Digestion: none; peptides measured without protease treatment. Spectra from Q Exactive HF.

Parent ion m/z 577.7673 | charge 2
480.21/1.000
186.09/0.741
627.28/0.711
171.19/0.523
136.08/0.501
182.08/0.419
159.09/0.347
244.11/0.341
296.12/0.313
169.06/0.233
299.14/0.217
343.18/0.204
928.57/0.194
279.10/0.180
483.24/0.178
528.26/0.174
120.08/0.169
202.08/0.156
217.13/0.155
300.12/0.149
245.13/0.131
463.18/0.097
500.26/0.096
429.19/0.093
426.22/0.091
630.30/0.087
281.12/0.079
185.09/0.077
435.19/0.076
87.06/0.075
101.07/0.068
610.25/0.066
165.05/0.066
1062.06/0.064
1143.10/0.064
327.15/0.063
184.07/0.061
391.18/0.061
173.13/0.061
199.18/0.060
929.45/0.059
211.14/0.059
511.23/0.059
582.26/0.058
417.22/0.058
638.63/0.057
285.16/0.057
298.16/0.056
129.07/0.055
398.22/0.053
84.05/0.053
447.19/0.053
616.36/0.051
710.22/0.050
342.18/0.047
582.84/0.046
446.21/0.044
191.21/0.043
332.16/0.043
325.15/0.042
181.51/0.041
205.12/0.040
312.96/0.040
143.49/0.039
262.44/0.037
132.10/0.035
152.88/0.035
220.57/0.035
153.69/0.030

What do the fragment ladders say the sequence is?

From precursor m/z 577.7673 and charge 2+, the neutral mass comes to 1153.520 Da.

Here is the y series, read from the C-terminus and starting from water plus a proton (19.018):
y1 182.08: +163.06 = Y
y2 296.12: +114.04 = N
y4 480.21: +184.09 = a gap, perhaps P + S
y5 627.28: +147.07 = F
From the end of the y ladder to the whole peptide (MH+): 527.25 = an unread stretch

b series from the N-terminal end, starting value H+ (1.007):
b2 186.09: +185.08 = a gap, perhaps A + N, or G + Q
b3 285.16: +99.07 = V
b4 342.18: +57.02 = G
b5 528.26: +186.08 = W

From these steps alone: [gap 185.08]VGWF[gap 184.09]NY.

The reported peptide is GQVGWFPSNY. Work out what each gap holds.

GQ weighs 185.080, for the gap of 185.08.
PS weighs 184.085, for the gap of 184.09.
The whole peptide comes to 1153.519 Da, against 1153.520 measured.

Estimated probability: 99%
Fragment annotation: 84.05: Q-NH3 immonium, 87.06: N immonium, 101.07: Q immonium, 120.08: F immonium, 136.08: Y immonium, 159.09: W immonium, 169.06: b2-NH3, 182.08: y1, 184.07: internal SN-H2O, 185.09: internal PS, 186.09: b2, 202.08: internal SN, 217.13: internal FP-CO, 244.11: internal GW, 245.13: internal FP, 279.10: y2-NH3, 281.12: internal PSN-H2O, 285.16: b3, 296.12: y2, 299.14: internal PSN, 325.15: b4-NH3, 332.16: internal FPS, 342.18: b4, 343.18: internal VGW, 391.18: internal GWF, 446.21: internal FPSN, 463.18: y4-NH3, 480.21: y4, 500.26: a5, 511.23: b5-NH3, 528.26: b5, 610.25: y5-NH3, 627.28: y5